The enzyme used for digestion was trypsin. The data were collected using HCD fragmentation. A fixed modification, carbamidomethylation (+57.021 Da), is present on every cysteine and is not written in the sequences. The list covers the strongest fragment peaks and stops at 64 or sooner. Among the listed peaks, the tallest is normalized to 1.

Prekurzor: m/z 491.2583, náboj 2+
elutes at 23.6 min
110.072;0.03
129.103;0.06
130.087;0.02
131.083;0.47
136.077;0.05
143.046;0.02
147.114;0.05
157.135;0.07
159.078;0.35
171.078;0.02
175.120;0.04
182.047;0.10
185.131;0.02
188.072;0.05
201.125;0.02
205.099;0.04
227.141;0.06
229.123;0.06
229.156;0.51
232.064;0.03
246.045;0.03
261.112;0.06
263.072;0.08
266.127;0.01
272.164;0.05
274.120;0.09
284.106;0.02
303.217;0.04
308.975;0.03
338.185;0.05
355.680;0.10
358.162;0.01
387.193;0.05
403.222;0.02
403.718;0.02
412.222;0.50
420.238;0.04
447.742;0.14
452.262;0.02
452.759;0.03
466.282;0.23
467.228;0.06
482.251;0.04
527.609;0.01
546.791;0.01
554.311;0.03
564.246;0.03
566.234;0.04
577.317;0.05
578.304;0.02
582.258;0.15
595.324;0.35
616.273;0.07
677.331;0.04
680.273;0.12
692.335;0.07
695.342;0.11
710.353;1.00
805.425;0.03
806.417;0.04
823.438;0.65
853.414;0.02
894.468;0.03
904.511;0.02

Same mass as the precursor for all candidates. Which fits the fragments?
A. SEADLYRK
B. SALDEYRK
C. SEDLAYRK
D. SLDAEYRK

Answer: B

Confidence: 99%
Labelled peaks:
129.103 y1-H2O
130.087 y1-NH3
131.083 a2
136.077 Imm-Y
147.114 y1
157.135 AL-CO internal
159.078 b2
185.131 AL internal
272.164 b3
303.217 y2
355.680 y5++
358.162 LDE internal
387.193 b4
403.222 y6-H2O++
412.222 y6++
447.742 y7++
466.282 y3
482.251 p-H2O++
564.246 DEYR internal
577.317 y4-H2O
578.304 y4-NH3
595.324 y4
710.353 y5
805.425 y6-H2O
806.417 y6-NH3
823.438 y6
894.468 y7